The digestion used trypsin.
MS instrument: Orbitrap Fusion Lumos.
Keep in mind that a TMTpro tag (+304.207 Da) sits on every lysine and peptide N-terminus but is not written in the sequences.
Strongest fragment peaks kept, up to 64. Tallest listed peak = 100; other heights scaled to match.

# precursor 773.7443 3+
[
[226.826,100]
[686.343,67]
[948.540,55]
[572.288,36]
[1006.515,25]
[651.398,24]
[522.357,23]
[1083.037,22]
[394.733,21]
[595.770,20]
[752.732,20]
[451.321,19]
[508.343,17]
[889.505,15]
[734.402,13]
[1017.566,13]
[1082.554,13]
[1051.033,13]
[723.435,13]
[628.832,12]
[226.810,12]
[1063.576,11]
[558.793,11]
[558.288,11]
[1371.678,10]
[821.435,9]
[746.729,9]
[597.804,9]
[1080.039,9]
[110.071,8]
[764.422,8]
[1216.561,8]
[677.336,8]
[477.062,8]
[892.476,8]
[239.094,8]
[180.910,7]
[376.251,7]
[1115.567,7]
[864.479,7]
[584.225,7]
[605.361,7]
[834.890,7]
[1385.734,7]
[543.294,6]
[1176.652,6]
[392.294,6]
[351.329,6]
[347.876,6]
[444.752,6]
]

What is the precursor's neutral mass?
The expression (m/z − 1.00728) × 3 evaluates to 2318.211 Da.

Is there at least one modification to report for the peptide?
None to report.

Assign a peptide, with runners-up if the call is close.
ASAAESAGGHLDPQNTGK - 99%

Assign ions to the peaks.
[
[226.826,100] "?"
[686.343,67] "b12++"
[948.540,55] "y6"
[572.288,36] "b10++"
[1006.515,25] "b9"
[651.398,24] "?"
[522.357,23] "?"
[1083.037,22] "?"
[394.733,21] "?"
[595.770,20] "?"
[752.732,20] "?"
[451.321,19] "y1"
[508.343,17] "y2"
[889.505,15] "?"
[734.402,13] "b5"
[1017.566,13] "?"
[1082.554,13] "?"
[1051.033,13] "?"
[723.435,13] "y4"
[628.832,12] "b11++"
[226.810,12] "?"
[1063.576,11] "y7"
[558.793,11] "?"
[558.288,11] "?"
[1371.678,10] "b12"
[821.435,9] "b6"
[746.729,9] "?"
[597.804,9] "?"
[1080.039,9] "?"
[110.071,8] "immonium H"
[764.422,8] "?"
[1216.561,8] "?"
[677.336,8] "b12-H2O++"
[477.062,8] "?"
[892.476,8] "b7"
[239.094,8] "?"
[180.910,7] "?"
[376.251,7] "b1"
[1115.567,7] "?"
[864.479,7] "a7"
[584.225,7] "?"
[605.361,7] "b4"
[834.890,7] "?"
[1385.734,7] "?"
[543.294,6] "?"
[1176.652,6] "y8"
[392.294,6] "?"
[351.329,6] "?"
[347.876,6] "?"
[444.752,6] "?"
]

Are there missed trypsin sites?
It has none.

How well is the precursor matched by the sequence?
Theory gives m/z 773.7443; the error is then 0.0 ppm.

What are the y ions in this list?
y1, y2, y4, y6, y7 and y8.